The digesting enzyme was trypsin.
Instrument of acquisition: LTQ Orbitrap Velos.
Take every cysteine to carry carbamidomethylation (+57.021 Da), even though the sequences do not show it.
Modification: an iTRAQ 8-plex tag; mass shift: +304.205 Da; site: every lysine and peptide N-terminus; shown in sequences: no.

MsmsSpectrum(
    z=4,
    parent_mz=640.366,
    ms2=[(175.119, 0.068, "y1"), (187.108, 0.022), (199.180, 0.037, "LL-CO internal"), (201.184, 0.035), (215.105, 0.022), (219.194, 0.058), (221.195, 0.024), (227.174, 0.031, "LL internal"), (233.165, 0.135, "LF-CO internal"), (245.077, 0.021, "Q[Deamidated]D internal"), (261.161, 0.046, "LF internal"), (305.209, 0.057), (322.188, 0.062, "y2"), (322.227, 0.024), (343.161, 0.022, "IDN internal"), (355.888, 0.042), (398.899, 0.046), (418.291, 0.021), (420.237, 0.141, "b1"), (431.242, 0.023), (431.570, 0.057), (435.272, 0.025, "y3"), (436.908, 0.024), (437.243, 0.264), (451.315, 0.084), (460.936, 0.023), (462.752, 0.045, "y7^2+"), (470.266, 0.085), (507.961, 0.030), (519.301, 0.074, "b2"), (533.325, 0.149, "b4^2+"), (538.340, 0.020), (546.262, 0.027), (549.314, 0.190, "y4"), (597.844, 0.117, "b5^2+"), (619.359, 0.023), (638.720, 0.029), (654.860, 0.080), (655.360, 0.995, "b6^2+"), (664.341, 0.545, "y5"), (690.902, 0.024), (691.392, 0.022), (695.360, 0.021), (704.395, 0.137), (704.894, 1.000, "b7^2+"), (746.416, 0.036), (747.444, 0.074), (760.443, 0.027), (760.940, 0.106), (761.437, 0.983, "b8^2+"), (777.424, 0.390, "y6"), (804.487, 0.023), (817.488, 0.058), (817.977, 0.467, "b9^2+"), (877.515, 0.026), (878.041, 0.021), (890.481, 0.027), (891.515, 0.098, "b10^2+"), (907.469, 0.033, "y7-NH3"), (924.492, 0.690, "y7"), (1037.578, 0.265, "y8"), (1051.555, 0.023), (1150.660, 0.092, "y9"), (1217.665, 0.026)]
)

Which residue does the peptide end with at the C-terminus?
Residue: arginine (R).

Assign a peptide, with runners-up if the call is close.
DVNKQ[Deamidated]DVLLFIDNIFR (highly likely); or DVN[Deamidated]KQDVLLFIDNIFR (less likely)
The fragments leave the site open.

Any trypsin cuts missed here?
Yes; the enzyme missed 1, after K4.

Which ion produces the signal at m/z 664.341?
m/z 664.341 is due to y5, that is, the last 5 residues (DNIFR), charge 1+.

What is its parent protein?
ATP synthase subunit beta, chloroplastic (atpB, A0T0D2), residues 246 to 261.

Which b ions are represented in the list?
b1, b2, b4, b5, b6, b7, b8, b9 and b10.